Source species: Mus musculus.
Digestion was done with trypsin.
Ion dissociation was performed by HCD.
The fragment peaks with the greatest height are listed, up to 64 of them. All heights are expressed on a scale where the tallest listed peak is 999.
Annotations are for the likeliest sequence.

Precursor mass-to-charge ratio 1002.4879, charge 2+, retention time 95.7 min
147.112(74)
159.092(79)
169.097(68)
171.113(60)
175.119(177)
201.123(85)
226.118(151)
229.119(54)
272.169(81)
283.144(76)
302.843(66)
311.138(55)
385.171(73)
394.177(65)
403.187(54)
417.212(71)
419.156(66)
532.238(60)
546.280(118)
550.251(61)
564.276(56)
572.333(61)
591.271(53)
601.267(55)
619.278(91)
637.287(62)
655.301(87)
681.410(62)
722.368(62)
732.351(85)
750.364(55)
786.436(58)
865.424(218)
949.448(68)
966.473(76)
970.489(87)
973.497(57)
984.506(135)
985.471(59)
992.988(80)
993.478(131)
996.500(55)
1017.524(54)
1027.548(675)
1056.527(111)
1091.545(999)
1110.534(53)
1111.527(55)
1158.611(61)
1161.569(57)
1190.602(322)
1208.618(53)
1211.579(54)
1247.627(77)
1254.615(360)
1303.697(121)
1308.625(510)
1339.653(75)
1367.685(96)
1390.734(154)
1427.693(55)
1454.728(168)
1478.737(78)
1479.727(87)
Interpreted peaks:
mz,ion
175.12,y1
572.33,y4
1091.55,y8
546.28,y8++
1254.62,y9
1367.69,y10
1454.73,y11
201.12,b2
403.19,b4
550.25,b5
637.29,b6
750.36,b7
1027.55,y8-CH4SO
1303.70,y10-CH4SO
1390.73,y11-CH4SO
385.17,b4-H2O
532.24,b5-H2O
619.28,b6-H2O
732.35,b7-H2O
970.49,prec-CH4SO++
993.48,prec-H2O++
Best hit: LSDSFSLYPQFM(+15.99)FHLR 0.99
Mods: oxidation on M12
Elemental formula: C94H134N22O25S
Theoretical neutral mass: 2002.9611 Da
Mass error: +0.1 ppm
Backbone bonds with an ion: 8 of 15
Protein match: Protein transport protein Sec23B (Sec23b, Q9D662)
Residues: 572-587
Neutral mass: 2002.961 Da